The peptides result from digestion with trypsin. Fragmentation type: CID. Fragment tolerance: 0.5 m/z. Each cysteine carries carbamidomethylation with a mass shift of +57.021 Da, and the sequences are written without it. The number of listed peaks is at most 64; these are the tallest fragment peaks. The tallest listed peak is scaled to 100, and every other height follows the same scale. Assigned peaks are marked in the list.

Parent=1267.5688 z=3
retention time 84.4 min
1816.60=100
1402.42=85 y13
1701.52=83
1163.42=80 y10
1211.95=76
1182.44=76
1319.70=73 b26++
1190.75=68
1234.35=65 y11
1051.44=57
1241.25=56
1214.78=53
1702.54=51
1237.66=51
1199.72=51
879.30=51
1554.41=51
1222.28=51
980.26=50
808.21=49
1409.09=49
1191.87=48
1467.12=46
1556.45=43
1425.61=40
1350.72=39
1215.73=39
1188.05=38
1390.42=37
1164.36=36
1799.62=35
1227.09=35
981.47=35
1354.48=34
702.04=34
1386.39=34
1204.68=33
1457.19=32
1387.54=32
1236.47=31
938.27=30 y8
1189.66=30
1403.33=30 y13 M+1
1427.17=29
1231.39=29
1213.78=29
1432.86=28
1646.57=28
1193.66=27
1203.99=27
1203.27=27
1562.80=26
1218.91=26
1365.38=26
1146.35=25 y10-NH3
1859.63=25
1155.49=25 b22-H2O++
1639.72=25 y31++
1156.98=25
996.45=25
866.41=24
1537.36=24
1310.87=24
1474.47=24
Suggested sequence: DASSYLMMEHVSGALSDLSFGEAPAAPQPSM[Oxidation]SSEER
Posterior probability: 0.60
Competing matches: anything else (prob. 0.40)